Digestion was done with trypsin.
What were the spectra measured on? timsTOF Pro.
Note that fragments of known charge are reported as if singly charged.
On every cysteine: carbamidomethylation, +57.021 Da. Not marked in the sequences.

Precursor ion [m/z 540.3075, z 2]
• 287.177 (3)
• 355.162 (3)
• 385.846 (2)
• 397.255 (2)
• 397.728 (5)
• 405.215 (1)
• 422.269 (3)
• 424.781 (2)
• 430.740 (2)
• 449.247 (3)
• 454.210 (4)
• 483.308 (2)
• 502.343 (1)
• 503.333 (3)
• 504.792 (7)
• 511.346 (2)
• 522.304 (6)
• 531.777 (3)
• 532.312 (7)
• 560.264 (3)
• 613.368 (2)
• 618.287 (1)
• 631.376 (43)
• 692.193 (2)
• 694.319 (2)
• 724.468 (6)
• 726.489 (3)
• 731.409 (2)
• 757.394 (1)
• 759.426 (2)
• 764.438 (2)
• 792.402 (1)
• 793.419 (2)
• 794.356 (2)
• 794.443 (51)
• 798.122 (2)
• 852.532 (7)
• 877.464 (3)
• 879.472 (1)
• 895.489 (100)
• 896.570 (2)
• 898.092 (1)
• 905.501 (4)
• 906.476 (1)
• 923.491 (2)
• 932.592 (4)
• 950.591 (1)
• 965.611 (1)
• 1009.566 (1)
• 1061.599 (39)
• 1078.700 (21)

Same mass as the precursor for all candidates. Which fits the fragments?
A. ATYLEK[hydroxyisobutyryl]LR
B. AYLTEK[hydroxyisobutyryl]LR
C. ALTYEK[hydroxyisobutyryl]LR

C
Counting the matched b and y ions gives 6 for A, 6 for B and 9 for C.

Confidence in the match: good, 85%
Peak identities:
y3 502.343
y4 631.376
y5 794.443
y5^2 397.728
y6 895.489
y7^2 504.792
b4 449.247
b6 792.402
b7 905.501
y4-18 613.368
y6-18 877.464
b5-18 560.264